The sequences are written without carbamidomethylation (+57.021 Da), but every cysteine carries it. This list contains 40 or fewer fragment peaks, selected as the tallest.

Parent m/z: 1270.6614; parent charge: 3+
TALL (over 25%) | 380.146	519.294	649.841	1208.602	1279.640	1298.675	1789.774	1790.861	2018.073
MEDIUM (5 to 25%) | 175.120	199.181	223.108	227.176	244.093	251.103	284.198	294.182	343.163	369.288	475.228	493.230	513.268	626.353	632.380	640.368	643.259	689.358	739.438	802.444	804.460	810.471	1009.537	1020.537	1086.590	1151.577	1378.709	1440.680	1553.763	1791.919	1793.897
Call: SSDKFVSELWKDVDRIIGLDQVAGMSETALPGAFK (probable, 90%)
Mods: none
Share of listed intensity explained: 46%
Bonds covered: 10 of 34
From protein: Myosin-9 (MYH9, P35579)
Position in protein: 603-637
Precursor neutral mass: 3808.962 Da
Peak labels:
int II-CO: 199.181
int II: 227.176
int DQ: 244.093
int IIG: 284.198
y2: 294.182
int DQV: 343.163
y5: 519.294
y6: 632.380
y8: 804.460
y20^2: 1009.537
y10: 1020.537
y11: 1151.577
y12: 1208.602
y13: 1279.640
y14: 1378.709
y20: 2018.073

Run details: The analysed material came from Homo sapiens. Experimental condition: material: kidney tissue; method: LC-MS/MS, Q Exactive HF. Peptide fragmentation: HCD.